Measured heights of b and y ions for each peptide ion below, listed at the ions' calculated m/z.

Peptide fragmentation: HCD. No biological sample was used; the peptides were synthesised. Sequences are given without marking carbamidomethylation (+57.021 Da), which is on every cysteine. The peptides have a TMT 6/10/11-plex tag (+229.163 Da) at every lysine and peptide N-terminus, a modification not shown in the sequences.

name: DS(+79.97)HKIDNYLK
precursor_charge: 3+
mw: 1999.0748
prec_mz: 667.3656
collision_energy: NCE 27
mz_values: [345.197, 376.276, 489.360, 503.760, 512.195, 560.302, 617.815, 652.423, 674.837, 676.421, 744.951, 756.368, 766.466, 812.910, 828.450, 881.493, 994.577]
intensity_values: [38, 12, 10, 26, 13, 25, 100, 7, 9, 16, 50, 9, 44, 7, 28, 9, 6]
ann: ["b1", "y1", "y2", "b4^2", "b2", "b5^2", "b6^2", "y3", "b7^2", "y7^2", "y8^2", "b8^2", "y4", "b9^2", "y9^2", "y5", "y6"]

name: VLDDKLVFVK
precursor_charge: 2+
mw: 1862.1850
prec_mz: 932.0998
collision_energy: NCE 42
mz_values: [329.239, 376.276, 442.323, 475.344, 515.321, 557.350, 571.863, 596.415, 621.397, 622.413, 653.929, 672.377, 721.481, 767.984, 834.565, 1029.635, 1142.719, 1191.823, 1241.787, 1306.850, 1388.855]
intensity_values: [71, 100, 24, 37, 11, 63, 15, 30, 12, 53, 7, 76, 25, 11, 16, 54, 23, 11, 30, 9, 14]
ann: ["b1", "y1", "b2", "y2", "b5^2", "b3", "b6^2", "y6^2", "b7^2", "y3", "y7^2", "b4", "y4", "y9^2", "y5", "b5", "b6", "y6", "b7", "y7", "b8"]

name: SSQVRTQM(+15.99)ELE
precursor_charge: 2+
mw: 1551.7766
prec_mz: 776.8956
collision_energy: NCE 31
mz_values: [148.060, 261.145, 317.202, 394.235, 404.234, 444.759, 508.788, 532.293, 537.222, 582.306, 631.361, 646.827, 665.281, 703.369, 787.462, 922.430, 1016.569, 1021.498, 1236.589]
intensity_values: [6, 13, 21, 9, 8, 6, 13, 11, 3, 12, 14, 81, 2, 100, 7, 6, 3, 2, 5]
ann: ["y1", "y2", "b1", "b5^2", "b2", "b6^2", "b7^2", "b3", "y4", "b8^2", "b4", "b9^2", "y5", "b10^2", "b5", "y7", "b7", "y8", "y10"]